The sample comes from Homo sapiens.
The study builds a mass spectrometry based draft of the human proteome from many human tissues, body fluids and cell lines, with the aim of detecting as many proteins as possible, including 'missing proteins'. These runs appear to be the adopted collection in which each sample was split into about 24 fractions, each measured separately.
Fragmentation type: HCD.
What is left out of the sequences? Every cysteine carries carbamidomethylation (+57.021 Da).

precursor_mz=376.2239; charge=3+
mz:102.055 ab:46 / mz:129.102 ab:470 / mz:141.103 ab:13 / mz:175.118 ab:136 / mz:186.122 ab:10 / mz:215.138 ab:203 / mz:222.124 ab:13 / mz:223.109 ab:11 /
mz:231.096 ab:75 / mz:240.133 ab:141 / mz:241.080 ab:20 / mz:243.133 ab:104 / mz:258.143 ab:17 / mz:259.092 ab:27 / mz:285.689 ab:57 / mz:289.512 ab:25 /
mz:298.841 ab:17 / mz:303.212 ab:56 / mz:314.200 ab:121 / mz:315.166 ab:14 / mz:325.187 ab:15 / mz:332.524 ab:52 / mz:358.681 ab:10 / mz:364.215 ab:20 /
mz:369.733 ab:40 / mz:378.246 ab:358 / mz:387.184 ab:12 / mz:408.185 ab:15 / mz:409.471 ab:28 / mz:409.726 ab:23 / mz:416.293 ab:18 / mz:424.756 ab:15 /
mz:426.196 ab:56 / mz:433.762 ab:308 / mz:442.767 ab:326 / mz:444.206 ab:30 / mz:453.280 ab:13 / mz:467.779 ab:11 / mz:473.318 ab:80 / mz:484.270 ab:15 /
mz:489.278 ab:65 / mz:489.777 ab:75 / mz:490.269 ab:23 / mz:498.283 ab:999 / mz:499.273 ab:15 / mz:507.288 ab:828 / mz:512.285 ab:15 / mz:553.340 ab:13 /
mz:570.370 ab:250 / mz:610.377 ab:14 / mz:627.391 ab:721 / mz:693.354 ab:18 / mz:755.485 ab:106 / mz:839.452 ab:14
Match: IEEKGPGLKR
Confidence: confident
Modified residues: none
Molecular formula: C49H87N15O15
Bonds covered: 9 of 9
From protein: Biliverdin reductase A (BLVRA, P53004)
Organism: Homo sapiens
Precursor neutral mass: 1125.650 Da
Order not shown by the fragments: none
Fragment assignments:
498.283  y9-H2O++
507.288  y9++
627.391  y6+
378.246  y7++
442.767  y8++
433.762  y8-H2O++
570.370  y5+
215.138  a2+
240.133  int(EK-H2O)
175.118  y1+
314.200  y6++
755.485  y7+
243.133  b2+
473.318  y4+
231.096  int(EE-CO)
285.689  y5++
303.212  y2+
102.055  imm. E
369.733  y7-NH3++
444.206  int(EEKG)
259.092  int(EE)
241.080  int(EE-H2O)
693.354  b7-H2O+
416.293  y3+
258.143  int(EK)
325.187  int(GPGL)
315.166  int(EKG)
553.340  y5-NH3+
387.184  int(EEK)
186.122  int(KG)